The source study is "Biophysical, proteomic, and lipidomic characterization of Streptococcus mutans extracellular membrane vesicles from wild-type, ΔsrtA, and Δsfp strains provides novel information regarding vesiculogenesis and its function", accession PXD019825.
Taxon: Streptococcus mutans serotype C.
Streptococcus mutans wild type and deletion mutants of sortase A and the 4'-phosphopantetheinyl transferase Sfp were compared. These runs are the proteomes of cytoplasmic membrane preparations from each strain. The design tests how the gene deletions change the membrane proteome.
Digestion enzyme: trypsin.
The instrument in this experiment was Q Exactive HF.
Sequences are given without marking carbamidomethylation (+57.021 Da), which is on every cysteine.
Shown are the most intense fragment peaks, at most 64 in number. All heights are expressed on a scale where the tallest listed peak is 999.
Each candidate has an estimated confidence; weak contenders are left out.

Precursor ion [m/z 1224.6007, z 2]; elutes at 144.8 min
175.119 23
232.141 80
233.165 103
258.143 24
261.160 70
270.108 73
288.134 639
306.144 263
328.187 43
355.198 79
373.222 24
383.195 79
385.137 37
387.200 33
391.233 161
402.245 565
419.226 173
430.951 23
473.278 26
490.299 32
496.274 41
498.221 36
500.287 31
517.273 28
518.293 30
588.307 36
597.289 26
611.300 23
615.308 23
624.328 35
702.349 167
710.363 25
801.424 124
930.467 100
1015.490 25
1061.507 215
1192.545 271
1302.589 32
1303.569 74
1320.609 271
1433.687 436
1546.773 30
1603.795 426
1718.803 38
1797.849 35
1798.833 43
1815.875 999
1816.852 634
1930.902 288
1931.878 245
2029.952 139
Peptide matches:
- GTFIVDPDGIIQMMEVNADGIGR 99%
PTMs: none; Formula: C105H170N28O35S2; Monoisotopic mass: 2447.1825 Da; Matched intensity: 83%; Bond coverage: 19 of 22; Source protein: Alkyl hydroperoxide reductase C (ahpC, O66265); Position in protein: 120-142
What each peak is:
175.119 23 y1
232.141 80 y2
233.165 103 FI-28 internal
258.143 24 n/a
261.160 70 FI internal
270.108 73 PDG internal
288.134 639 b3-18
306.144 263 b3
328.187 43 IVD internal
355.198 79 n/a
373.222 24 n/a
383.195 79 PDGI internal
385.137 37 DPDG internal
387.200 33 n/a
391.233 161 a4
402.245 565 y4
419.226 173 b4
430.951 23 n/a
473.278 26 n/a
490.299 32 a5
496.274 41 PDGII internal
498.221 36 n/a
500.287 31 b5-18
517.273 28 y5
518.293 30 b5
588.307 36 y6
597.289 26 n/a
611.300 23 n/a
615.308 23 b6-18
624.328 35 n/a
702.349 167 y7
710.363 25 n/a
801.424 124 y8
930.467 100 y9
1015.490 25 n/a
1061.507 215 y10
1192.545 271 y11
1302.589 32 y12-18
1303.569 74 y12-17
1320.609 271 y12
1433.687 436 y13
1546.773 30 y14
1603.795 426 y15
1718.803 38 y16
1797.849 35 y17-18
1798.833 43 y17-17
1815.875 999 y17
1816.852 634 n/a
1930.902 288 y18
1931.878 245 n/a
2029.952 139 y19